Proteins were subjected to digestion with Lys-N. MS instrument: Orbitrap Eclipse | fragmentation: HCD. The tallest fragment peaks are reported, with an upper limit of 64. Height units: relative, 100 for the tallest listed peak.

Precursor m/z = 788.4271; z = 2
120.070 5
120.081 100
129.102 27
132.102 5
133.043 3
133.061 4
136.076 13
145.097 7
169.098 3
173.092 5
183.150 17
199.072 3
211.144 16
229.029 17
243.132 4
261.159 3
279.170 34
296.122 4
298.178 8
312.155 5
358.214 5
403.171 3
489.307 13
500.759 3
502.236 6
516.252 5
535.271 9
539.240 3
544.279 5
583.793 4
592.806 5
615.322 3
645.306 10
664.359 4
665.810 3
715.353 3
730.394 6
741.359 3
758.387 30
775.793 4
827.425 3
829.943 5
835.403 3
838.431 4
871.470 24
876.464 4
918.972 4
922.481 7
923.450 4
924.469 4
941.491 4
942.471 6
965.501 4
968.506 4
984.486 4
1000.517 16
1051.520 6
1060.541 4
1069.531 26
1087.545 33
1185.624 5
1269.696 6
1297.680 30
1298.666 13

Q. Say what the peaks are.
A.
132.102	y1
279.170	y2
489.307	y4
645.306	b5
758.387	b6
871.470	b7
1000.517	b8
500.759	b8^2
1087.545	b9
544.279	b9^2
592.806	b10^2
1297.680	b11
261.159	y2-H2O
741.359	b6-NH3
1069.531	b9-H2O
535.271	b9-H2O^2
583.793	b10-H2O^2
730.394	a6
183.150	internal PL-CO
211.144	internal PL
243.132	internal EI
298.178	internal SPL
358.214	internal PLF
502.236	internal VC[Carbamidomethyl]EI
516.252	internal C[Carbamidomethyl]EII
120.081	imm(F)
133.043	imm(C(cam))

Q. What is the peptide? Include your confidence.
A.
* KQVC[Carbamidomethyl]EIIESPLFL (almost certain, 99%)

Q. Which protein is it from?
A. COP9 signalosome complex subunit 6 (COPS6, Q7L5N1), residues 140 to 152.

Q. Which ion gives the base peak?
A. You are looking at imm(F) at m/z 120.081, which corresponds to the immonium ion of phenylalanine.

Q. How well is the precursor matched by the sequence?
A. The theoretical m/z is 788.4262, which gives an error of +1.2 ppm.

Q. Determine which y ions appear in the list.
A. y1, y2 and y4.